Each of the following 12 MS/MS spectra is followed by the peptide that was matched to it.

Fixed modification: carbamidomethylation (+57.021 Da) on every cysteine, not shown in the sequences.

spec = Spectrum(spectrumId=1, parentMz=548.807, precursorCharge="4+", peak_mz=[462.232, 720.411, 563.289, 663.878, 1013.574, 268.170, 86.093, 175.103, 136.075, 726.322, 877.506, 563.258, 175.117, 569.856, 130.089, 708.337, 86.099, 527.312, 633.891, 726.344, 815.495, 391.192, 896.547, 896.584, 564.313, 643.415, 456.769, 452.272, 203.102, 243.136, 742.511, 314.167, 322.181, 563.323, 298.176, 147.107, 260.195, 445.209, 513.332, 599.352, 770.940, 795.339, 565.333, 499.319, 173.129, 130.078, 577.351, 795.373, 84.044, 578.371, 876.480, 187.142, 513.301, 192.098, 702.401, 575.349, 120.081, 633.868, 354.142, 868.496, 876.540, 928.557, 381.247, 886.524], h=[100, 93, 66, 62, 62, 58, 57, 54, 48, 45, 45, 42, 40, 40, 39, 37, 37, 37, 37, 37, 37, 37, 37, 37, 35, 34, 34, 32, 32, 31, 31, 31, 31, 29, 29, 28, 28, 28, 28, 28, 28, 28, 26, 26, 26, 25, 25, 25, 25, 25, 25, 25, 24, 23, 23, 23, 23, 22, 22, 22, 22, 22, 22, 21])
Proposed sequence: IPGLLSPHPLLQLSYTATDR (99%)
Calculated mass: 2191.2001 Da; Explained intensity: 33%; Protein's organism: Homo sapiens
Fragment annotation: immonium Q-NH3 (84.044), immonium L/I (86.099), immonium Y (136.075), y1+ (175.117), b3+ (268.170), internal LSP (298.176), b4+ (381.247), y3+ (391.192), y4-NH3+ (445.209), b9++ (456.769), y4+ (462.232), b10++ (513.301), y5+ (563.289), internal PGLLSP (565.333), b11++ (569.856), b12++ (633.891), y6-H2O+ (708.337), y6+ (726.344), y7-H2O+ (795.373)

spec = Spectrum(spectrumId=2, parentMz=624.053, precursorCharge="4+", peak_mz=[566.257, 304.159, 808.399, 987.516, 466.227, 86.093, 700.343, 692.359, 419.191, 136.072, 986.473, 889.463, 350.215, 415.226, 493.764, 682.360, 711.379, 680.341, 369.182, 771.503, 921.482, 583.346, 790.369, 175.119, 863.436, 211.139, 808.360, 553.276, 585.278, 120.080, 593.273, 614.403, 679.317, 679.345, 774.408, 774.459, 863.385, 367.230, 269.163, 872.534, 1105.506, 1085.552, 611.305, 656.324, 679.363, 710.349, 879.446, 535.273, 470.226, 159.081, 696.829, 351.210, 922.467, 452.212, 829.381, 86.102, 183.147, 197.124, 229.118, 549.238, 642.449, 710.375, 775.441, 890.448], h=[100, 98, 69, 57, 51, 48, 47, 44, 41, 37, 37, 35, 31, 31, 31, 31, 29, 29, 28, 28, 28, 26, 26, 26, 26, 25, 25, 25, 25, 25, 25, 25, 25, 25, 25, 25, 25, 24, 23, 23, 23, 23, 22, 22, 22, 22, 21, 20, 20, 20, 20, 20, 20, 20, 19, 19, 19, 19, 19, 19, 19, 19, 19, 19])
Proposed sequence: VIHCTVPPGVDSFYLEIFDER (99%)
Calculated mass: 2492.2046 Da; Explained intensity: 32%; Protein's organism: Homo sapiens
Fragment annotation: immonium F (120.080), y1+ (175.119), y2+ (304.159), b3+ (350.215), internal PGVD (369.182), y3+ (419.191), y4-NH3+ (549.238), y4+ (566.257), b5+ (611.305), y5+ (679.345), b6-H2O+ (692.359), b6+ (710.375), y6-H2O+ (790.369), y6+ (808.399), y7+ (921.482)

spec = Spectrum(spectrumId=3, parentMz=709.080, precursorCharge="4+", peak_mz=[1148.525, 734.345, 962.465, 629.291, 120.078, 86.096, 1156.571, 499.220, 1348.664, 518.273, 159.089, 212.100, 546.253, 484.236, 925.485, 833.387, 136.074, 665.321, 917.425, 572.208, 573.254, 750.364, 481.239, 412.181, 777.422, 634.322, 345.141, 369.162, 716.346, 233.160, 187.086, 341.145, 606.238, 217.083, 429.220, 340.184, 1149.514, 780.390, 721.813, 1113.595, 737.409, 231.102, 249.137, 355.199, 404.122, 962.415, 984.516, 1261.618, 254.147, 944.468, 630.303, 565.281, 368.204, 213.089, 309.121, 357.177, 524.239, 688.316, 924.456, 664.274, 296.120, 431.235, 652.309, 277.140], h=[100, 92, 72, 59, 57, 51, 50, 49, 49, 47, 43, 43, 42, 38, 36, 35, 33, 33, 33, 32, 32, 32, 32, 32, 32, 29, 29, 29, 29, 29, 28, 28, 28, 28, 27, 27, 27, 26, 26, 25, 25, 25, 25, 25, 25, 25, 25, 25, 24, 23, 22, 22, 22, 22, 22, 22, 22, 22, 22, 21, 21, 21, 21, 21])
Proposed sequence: DGACSVPGVTENLGQSLWEVSESHFK (90%)
Calculated mass: 2832.3025 Da; Explained intensity: 32%; Protein's organism: Homo sapiens
Fragment annotation: immonium L/I (86.096), internal VPG (254.147), internal TEN (345.141), internal PGVT (355.199), internal ENL (357.177), b4+ (404.122), y3+ (431.235), internal PGVTE (484.236), y4+ (518.273), b6-H2O+ (572.208), y19+++ (716.346), y6+ (734.345), y8+ (962.465), y9+ (1148.525), y10+ (1261.618), y11+ (1348.664)

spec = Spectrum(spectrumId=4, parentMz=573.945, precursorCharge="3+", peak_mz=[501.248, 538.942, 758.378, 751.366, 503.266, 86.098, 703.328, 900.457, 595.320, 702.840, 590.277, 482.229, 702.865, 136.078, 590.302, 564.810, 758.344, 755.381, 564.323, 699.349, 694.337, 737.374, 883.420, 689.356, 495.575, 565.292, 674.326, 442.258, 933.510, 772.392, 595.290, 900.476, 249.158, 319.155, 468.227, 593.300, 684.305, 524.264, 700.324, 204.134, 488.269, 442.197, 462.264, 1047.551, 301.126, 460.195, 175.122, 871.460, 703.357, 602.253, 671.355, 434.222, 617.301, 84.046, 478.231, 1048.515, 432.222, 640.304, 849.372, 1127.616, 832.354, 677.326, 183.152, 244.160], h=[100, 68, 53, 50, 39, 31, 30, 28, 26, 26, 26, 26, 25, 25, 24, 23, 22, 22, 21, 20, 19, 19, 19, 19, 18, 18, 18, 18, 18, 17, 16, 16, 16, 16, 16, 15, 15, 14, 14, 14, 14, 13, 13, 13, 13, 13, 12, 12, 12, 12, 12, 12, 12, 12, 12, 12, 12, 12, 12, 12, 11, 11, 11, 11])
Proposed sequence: FATASADGQIYIYDGK (99%)
Calculated mass: 1718.8152 Da; Explained intensity: 30%; Protein's organism: Homo sapiens
Fragment annotation: immonium L/I (86.098), immonium Y (136.078), y2+ (204.134), y3+ (319.155), b5+ (478.231), y4+ (482.229), y14+++ (501.248), y5+ (595.320), y14++ (751.366), y6+ (758.378), b9-NH3+ (832.354), b9+ (849.372), y7+ (871.460)

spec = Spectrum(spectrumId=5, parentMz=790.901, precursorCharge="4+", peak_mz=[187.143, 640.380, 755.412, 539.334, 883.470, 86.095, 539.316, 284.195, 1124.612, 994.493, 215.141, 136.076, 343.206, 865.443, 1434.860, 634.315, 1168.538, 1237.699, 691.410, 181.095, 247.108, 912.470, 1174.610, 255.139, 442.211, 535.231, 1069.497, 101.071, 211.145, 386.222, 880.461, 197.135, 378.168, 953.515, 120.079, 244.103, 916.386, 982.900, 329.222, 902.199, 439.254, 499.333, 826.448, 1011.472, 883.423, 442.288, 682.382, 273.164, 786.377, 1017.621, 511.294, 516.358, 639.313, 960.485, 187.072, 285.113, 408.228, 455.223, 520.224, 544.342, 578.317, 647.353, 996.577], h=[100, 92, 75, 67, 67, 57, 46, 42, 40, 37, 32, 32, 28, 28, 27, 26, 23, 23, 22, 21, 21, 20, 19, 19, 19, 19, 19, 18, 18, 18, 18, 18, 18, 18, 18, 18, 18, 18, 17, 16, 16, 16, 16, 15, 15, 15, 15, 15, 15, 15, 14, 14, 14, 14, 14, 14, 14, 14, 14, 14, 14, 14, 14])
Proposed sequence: LGLLFFPYLHQDWEVQYQQDTPVAPR (90%)
Calculated mass: 3159.5818 Da; Explained intensity: 41%; Protein's organism: Homo sapiens
Fragment annotation: immonium L/I (86.095), immonium Q (101.071), immonium F (120.079), immonium Y (136.076), b3+ (284.195), y3+ (343.206), internal LFF (408.228), a5+ (516.358), y5+ (539.334), b5+ (544.342), y6+ (640.380), b6+ (691.410), y7+ (755.412), y8-H2O+ (865.443), b14++ (880.461), y8+ (883.470), y9-NH3+ (994.493)

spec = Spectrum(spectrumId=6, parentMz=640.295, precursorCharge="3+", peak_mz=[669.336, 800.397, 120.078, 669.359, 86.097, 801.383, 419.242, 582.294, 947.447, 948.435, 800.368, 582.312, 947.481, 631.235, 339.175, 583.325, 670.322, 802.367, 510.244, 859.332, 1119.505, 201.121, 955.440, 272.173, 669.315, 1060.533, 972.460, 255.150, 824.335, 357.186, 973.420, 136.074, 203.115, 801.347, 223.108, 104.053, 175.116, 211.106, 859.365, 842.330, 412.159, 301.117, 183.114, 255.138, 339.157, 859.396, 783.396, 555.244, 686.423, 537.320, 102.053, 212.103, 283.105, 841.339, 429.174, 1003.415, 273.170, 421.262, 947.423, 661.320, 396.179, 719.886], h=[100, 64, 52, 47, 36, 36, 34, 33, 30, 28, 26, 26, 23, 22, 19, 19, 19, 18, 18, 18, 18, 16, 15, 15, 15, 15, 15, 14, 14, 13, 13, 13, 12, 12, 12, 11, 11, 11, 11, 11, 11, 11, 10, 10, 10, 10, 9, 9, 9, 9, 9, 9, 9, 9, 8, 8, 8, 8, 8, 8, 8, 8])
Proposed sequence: EVQGNESDLFMSYFPR (99%)
Calculated mass: 1917.8567 Da; Explained intensity: 44%; Protein's organism: Homo sapiens
Fragment annotation: immonium L/I (86.097), a1+ (102.053), immonium M (104.053), immonium F (120.078), immonium Y (136.074), y1+ (175.116), a2+ (201.121), b2-H2O+ (211.106), y2-NH3+ (255.150), y2+ (272.173), internal GNE-H2O (283.105), internal GNE (301.117), y3+ (419.242), internal QGNE (429.174), y4+ (582.312), y5+ (669.336), y6+ (800.368), b8-H2O+ (841.339), b8-NH3+ (842.330), b8+ (859.332), y7+ (947.447), y8+ (1060.533), b10+ (1119.505)

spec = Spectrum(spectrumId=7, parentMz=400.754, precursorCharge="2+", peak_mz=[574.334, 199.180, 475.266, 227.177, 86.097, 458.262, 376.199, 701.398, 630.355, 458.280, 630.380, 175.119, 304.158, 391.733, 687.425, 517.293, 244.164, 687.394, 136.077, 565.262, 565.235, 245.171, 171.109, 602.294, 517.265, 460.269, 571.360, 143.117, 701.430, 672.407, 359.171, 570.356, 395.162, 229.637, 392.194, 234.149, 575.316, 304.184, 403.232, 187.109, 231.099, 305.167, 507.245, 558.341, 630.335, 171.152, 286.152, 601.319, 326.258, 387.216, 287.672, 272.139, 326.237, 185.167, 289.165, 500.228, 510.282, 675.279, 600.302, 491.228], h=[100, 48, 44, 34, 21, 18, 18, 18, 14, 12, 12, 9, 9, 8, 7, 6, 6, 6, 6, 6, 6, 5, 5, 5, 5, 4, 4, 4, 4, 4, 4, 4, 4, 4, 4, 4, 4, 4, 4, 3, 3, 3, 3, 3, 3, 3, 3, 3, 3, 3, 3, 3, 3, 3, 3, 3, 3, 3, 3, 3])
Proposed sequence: LIVVSNR (99%)
Calculated mass: 799.4916 Da; Explained intensity: 54%; Protein's organism: Homo sapiens
Fragment annotation: immonium L/I (86.097), y1+ (175.119), internal VS (187.109), a2+ (199.180), b2+ (227.177), y2-NH3+ (272.139), y5++ (287.672), y2+ (289.165), y3-NH3+ (359.171), y3+ (376.199), y4+ (475.266), y5+ (574.334), y6+ (687.425)

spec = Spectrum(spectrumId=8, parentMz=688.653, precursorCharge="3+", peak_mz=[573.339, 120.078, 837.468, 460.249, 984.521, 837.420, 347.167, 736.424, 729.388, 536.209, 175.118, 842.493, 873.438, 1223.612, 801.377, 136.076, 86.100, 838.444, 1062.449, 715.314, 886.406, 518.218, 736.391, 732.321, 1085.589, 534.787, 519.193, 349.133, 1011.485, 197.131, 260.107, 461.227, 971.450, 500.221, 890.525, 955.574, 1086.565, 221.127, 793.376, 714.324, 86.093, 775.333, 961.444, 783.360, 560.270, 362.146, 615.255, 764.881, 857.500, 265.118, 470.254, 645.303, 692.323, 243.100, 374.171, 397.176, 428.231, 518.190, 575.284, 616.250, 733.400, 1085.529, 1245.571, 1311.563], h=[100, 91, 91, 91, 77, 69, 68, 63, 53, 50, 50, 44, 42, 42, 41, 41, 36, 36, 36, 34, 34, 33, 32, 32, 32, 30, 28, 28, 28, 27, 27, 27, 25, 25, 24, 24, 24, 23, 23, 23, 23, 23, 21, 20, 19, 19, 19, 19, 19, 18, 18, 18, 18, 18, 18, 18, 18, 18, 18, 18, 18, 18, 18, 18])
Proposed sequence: QMFEPVSCTFTYLLGDR (99%)
Calculated mass: 2062.9492 Da; Explained intensity: 40%; Protein's organism: Homo sapiens
Fragment annotation: immonium F (120.078), immonium Y (136.076), y1+ (175.118), b2+ (260.107), y3+ (347.167), internal FEP (374.171), y4+ (460.249), b4-NH3+ (519.193), b4+ (536.209), y5+ (573.339), b5-H2O+ (615.255), b5-NH3+ (616.250), b6-H2O+ (714.324), b6-NH3+ (715.314), y6+ (736.391), y13++ (764.881), y8+ (984.521), b9-H2O+ (1062.449), y10+ (1245.571), b11-NH3+ (1311.563)

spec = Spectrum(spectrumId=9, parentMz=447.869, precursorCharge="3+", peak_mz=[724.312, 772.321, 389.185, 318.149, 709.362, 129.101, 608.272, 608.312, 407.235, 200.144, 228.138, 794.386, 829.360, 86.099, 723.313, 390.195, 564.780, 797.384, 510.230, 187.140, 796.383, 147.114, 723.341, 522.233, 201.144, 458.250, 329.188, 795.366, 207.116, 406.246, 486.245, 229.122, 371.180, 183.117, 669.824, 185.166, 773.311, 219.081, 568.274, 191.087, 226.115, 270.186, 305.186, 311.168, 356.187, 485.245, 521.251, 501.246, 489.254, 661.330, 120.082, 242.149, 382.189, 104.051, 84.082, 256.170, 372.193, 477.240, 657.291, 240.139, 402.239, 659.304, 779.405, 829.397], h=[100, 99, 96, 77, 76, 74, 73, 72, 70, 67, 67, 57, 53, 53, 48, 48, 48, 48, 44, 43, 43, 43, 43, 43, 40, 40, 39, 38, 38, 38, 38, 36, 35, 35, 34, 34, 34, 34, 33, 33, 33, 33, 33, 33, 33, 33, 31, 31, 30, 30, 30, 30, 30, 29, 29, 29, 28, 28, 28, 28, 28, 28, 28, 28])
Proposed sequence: SMVAVMDSDTTGK (98%)
Calculated mass: 1340.5952 Da; Explained intensity: 20%; Protein's organism: Homo sapiens
Fragment annotation: immonium K-NH3 (84.082), immonium M (104.051), y1-H2O+ (129.101), y1+ (147.114), a2+ (191.087), b2+ (219.081), y3+ (305.186), b3+ (318.149), b4-H2O+ (371.180), b4+ (389.185), y5+ (521.251), y7+ (723.313)

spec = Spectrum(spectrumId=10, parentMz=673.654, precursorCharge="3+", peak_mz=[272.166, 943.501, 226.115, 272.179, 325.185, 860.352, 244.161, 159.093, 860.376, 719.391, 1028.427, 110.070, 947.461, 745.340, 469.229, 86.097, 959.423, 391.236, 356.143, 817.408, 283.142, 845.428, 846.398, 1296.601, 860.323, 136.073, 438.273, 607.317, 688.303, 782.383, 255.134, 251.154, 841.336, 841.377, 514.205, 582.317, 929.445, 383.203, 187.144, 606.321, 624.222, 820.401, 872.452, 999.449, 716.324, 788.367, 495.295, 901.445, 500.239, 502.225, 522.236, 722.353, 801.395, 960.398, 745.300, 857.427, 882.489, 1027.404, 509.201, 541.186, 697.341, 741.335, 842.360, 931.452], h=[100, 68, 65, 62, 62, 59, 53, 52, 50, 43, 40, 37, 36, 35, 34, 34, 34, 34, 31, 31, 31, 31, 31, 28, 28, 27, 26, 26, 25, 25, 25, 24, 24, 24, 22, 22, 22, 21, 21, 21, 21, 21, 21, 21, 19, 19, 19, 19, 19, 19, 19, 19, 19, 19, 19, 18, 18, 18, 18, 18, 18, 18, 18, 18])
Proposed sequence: LTWFVNEGLVDGWDDPR (90%)
Calculated mass: 2017.9534 Da; Explained intensity: 17%; Protein's organism: Homo sapiens
Fragment annotation: immonium L/I (86.097), immonium W (159.093), a2+ (187.144), b3-H2O+ (383.203), y4+ (502.225), y5+ (688.303), y7+ (860.352), b8-H2O+ (929.445), b8+ (947.461), y8+ (959.423)

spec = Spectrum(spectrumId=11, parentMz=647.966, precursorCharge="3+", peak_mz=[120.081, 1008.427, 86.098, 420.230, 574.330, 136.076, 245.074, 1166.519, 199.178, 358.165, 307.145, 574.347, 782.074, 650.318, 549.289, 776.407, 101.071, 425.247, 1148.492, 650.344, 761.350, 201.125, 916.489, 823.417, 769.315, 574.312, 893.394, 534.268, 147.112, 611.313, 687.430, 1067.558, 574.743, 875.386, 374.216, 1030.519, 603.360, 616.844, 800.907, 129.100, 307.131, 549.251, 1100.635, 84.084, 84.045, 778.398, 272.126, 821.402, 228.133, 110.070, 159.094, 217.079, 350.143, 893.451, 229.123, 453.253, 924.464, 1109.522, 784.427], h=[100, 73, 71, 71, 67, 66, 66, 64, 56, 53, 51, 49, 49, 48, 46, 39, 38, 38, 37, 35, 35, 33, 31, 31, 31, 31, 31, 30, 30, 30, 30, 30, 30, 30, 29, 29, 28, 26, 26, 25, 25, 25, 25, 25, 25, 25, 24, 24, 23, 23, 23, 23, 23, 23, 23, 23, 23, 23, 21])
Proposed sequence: EDLISAFGTDDQTEICK (99%)
Calculated mass: 1940.8673 Da; Explained intensity: 42%; Protein's organism: Homo sapiens
Fragment annotation: immonium E-H2O (84.045), immonium L/I (86.098), immonium Q (101.071), immonium F (120.081), y1+ (147.112), a2+ (217.079), b2+ (245.074), y2+ (307.145), b3+ (358.165), y3+ (420.230), y10-H2O++ (574.743), b6-H2O+ (611.313), y5+ (650.318), y6-NH3+ (761.350), y7-H2O+ (875.386), y7+ (893.394), y8+ (1008.427), y10-H2O+ (1148.492), y10+ (1166.519)

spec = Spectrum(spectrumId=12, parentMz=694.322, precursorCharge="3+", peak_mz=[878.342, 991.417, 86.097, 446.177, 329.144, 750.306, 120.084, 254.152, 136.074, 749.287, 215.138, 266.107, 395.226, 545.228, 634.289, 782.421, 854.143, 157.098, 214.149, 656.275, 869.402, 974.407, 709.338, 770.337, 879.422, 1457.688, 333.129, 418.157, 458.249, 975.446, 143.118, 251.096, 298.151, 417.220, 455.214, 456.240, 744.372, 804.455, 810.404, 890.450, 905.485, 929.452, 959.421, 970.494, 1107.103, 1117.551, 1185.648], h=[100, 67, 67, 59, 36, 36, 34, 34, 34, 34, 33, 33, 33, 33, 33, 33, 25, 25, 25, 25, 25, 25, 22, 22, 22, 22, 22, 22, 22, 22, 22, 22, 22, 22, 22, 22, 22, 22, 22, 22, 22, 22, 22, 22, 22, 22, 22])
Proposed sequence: (ac)-ATCAVEVFGLLEDEENSR (90%)
Calculated mass: 2079.9419 Da; Explained intensity: 37%; Protein's organism: Homo sapiens
Fragment annotation: immonium L/I (86.097), immonium F (120.084), b4+ (446.177), b5+ (545.228), y5+ (634.289), b6-H2O+ (656.275), y6+ (749.287), y7+ (878.342), b9-H2O+ (959.421), y8-NH3+ (974.407), y17-H2O++ (975.446), y8+ (991.417)

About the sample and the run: Sample organism: Homo sapiens. Tryptic digest of 4 µg cell lysate injected directly on a 2 m, 100 µm i.d. monolithic silica C18 capillary column; 8 h gradient at 500 nL/min; TripleTOF 5600; UniProt search, 1% FDR. Cleaved with trypsin. Measured on TripleTOF 5600.